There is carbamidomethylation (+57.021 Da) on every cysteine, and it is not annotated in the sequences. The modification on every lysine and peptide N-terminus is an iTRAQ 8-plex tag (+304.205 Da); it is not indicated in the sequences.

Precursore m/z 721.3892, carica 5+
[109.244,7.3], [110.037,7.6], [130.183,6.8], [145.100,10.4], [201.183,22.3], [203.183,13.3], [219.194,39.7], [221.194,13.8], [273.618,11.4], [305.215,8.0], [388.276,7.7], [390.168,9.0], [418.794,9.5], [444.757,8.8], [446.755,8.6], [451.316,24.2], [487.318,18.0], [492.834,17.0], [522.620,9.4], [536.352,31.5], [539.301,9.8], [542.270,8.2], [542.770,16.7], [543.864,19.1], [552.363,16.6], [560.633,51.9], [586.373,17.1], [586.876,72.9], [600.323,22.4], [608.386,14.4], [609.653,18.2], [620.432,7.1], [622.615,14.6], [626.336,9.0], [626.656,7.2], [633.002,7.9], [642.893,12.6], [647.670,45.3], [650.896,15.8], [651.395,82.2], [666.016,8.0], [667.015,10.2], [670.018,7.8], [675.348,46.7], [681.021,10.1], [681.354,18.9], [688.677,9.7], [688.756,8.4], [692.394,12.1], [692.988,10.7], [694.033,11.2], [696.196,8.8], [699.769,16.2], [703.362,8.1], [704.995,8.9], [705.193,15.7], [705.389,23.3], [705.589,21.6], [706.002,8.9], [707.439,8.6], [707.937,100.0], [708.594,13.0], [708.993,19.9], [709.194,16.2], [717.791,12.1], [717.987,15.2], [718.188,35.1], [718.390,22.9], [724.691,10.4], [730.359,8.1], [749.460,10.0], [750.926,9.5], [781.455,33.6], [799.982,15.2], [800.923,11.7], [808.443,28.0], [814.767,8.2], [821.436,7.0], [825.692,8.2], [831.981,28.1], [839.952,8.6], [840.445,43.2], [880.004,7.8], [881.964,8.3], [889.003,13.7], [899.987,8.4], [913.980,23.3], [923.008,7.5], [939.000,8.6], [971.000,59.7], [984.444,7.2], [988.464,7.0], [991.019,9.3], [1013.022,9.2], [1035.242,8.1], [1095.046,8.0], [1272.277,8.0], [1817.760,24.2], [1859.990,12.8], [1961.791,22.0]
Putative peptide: VKHLESM(+15.99)DDFNTM(+15.99)LETSKTK, 99%
Modifications: oxidation on M7 and oxidation on M13; Formula: C128[13C]28H260N38[15N]4O49S2; Monoisotopic mass: 3601.9407 Da; Error: -8.6 ppm; Matched intensity: 53%; Cleavages seen: 15 of 19; Neutral mass: 3601.910 Da
Assigned peaks: 451.316 y1; 552.363 y2; 492.834 y3²⁺; 536.352 y4²⁺; 586.876 y5²⁺; 651.395 y6²⁺; 707.937 y7²⁺; 781.455 y8²⁺; 831.981 y9²⁺; 889.003 y10²⁺; 418.794 b2²⁺; 487.318 b3²⁺; 543.864 b4²⁺; 608.386 b5²⁺; 840.445 b9²⁺; 560.633 b9³⁺; 913.980 b10²⁺; 609.653 b10³⁺; 971.000 b11²⁺; 647.670 b11³⁺; 681.354 b12³⁺; 1095.046 b13²⁺; 730.359 b13³⁺; 749.460 y8-CH4SO²⁺; 799.982 y9-CH4SO²⁺; 880.004 y10-H2O²⁺; 642.893 b6-H2O²⁺; 708.594 precursor-CH4SO⁵⁺; 717.791 precursor-H2O⁵⁺; 717.987 precursor-NH3⁵⁺; 390.168 M(+15.99)LE internal; 305.215 cleaved tag; 718.188 precursor-NH3⁵⁺ isotope; 718.390 precursor-NH3⁵⁺ 2nd isotope

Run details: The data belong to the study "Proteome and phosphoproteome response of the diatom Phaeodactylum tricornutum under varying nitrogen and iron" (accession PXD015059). The sample was obtained from Phaeodactylum tricornutum. Spectrometer: LTQ Orbitrap Velos.